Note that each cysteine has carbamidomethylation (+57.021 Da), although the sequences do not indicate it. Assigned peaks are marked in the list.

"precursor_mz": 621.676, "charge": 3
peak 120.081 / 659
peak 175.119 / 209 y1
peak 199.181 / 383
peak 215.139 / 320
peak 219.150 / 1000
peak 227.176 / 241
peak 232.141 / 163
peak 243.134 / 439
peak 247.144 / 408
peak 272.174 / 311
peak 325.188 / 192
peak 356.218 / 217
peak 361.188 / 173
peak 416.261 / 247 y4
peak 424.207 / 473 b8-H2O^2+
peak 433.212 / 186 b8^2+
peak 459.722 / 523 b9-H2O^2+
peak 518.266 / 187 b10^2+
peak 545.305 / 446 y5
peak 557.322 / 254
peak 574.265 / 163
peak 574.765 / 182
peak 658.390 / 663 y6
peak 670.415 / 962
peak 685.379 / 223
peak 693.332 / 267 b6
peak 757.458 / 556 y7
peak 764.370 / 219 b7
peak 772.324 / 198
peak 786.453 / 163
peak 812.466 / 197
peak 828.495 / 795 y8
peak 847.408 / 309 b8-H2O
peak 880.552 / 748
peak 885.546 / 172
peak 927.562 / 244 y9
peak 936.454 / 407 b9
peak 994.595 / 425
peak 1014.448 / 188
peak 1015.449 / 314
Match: HQLENAATAVAVIEAAVR, 99%
Molecular formula: C80H135N25O26 | Theoretical neutral mass: 1862.0010 Da | Matched intensity: 40% | Bond coverage: 10 of 17

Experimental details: Species of origin: Moorella thermoacetica ATCC 39073. Recorded for this sample: strain: ATCC 39073. Digestion: trypsin. MS/MS on Orbitrap Fusion Lumos, fragmentation by HCD.